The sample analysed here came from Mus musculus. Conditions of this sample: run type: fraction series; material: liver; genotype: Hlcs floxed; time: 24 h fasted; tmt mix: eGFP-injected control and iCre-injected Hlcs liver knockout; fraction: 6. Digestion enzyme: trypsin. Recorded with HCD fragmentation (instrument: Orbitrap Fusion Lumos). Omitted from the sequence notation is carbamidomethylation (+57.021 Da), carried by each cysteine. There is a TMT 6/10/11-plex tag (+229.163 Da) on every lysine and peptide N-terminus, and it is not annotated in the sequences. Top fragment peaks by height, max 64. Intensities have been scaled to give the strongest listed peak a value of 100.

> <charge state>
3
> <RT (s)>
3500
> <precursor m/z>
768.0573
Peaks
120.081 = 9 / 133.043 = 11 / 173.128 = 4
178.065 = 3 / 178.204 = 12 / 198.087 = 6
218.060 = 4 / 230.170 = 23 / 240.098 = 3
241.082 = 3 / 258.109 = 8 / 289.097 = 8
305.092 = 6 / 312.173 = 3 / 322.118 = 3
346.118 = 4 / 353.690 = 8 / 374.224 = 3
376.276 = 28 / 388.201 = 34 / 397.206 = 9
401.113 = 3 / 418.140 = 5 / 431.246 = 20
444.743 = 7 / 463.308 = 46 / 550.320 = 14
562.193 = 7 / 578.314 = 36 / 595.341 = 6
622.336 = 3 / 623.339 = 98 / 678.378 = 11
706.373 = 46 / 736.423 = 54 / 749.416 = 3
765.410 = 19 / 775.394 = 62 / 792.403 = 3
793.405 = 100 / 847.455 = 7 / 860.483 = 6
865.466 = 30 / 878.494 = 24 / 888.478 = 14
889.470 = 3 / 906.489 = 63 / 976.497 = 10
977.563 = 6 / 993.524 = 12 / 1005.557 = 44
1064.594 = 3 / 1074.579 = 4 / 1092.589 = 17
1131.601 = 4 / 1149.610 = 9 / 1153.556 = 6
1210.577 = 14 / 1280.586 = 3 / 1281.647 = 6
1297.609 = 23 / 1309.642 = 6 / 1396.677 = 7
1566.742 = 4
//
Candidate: GSGFQSIVSGCQEICSK, very strong
Molecular formula: C91[13C]8H162N24[15N]2O32S2; Error: +0.1 ppm; Intensity explained: 89%; Cleavages seen: 15 of 16; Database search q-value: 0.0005; From protein: 3-ketoacyl-CoA thiolase, mitochondrial (Acaa2, Q8BWT1); Residues: 93-109; Organism: Mus musculus; Neutral mass: 2301.150 Da; Order not fixed by the main ion series: G1-S2
Assignments:
imm. F: 120.081
imm. C(cam): 133.043
GC internal: 218.060
cleaved tag: 230.170
QE-18 internal: 240.098
QE internal: 258.109
CQ internal: 289.097
SGC internal: 305.092
y3^2+: 312.173
GCQ internal: 346.118
b2: 374.224
y1: 376.276
CQE internal: 418.140
b3: 431.246
y2: 463.308
a4: 550.320
b4: 578.314
y3: 623.339
a5: 678.378
b5: 706.373
y4: 736.423
a6: 765.410
b6-18: 775.394
b6: 793.405
y5-18: 847.455
y5: 865.466
a7: 878.494
b7-18: 888.478
b7-17: 889.470
b7: 906.489
y6-17: 976.497
a8: 977.563
y6: 993.524
b8: 1005.557
a9: 1064.594
b9-18: 1074.579
b9: 1092.589
b10-18: 1131.601
b10: 1149.610
y7: 1153.556
y8: 1210.577
y9-17: 1280.586
a11: 1281.647
y9: 1297.609
b11: 1309.642
y10: 1396.677
b13: 1566.742